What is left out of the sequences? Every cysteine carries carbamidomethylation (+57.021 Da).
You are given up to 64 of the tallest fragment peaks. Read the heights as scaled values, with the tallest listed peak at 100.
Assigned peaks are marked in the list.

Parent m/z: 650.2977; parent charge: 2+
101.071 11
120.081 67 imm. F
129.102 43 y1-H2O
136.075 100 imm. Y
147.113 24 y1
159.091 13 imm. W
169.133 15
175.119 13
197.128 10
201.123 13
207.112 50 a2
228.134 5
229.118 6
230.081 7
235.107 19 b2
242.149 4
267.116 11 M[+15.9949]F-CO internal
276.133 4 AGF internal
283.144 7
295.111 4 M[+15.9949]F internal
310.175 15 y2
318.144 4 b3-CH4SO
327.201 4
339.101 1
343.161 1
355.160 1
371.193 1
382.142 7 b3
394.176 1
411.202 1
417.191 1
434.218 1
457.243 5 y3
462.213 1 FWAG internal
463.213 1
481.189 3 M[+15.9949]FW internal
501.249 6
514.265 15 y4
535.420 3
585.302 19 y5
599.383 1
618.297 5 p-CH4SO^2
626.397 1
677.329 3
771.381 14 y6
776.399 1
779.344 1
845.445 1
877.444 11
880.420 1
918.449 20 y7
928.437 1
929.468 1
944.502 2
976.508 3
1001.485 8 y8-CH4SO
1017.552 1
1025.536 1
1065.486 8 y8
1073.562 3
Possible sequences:
#1 AYM[+15.9949]FWAGFYK, 0.99
Modifications: oxidation on M3
Formula: C66H82N12O14S
Precursor mass error: +1.1 ppm
Cleavages seen: 8 of 9
Order not fixed by the main ion series: A1-Y2

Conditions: Digestion protease: trypsin. Tandem mass spectra were obtained on Q Exactive HF.